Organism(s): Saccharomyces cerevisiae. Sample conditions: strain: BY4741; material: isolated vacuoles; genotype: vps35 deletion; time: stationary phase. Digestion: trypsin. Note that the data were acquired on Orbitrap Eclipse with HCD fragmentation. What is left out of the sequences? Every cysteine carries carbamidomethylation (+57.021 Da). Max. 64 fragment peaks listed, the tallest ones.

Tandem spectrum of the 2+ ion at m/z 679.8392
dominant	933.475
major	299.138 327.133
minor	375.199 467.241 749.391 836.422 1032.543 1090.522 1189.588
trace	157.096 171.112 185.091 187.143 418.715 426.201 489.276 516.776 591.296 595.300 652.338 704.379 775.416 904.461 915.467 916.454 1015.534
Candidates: {"YYVPSPYQVSR": 0.99}
PTMs: none; Chemical formula: C64H91N15O18; Calculated monoisotopic mass: 1357.6667 Da; Precursor error: -2.1 ppm; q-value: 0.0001; Protein: Protein DOP1 (DOP1, Q03921); Taxon: Saccharomyces cerevisiae
Ions assigned:
ion	m/z
y4	489.276
y5	652.338
y6	749.391
y6^2	375.199
y7	836.422
y7^2	418.715
y8	933.475
y8^2	467.241
y9	1032.543
y9^2	516.776
b2	327.133
b3	426.201
y8-H2O	915.467
y8-NH3	916.454
a2	299.138
int(PS-CO)	157.096
int(PS)	185.091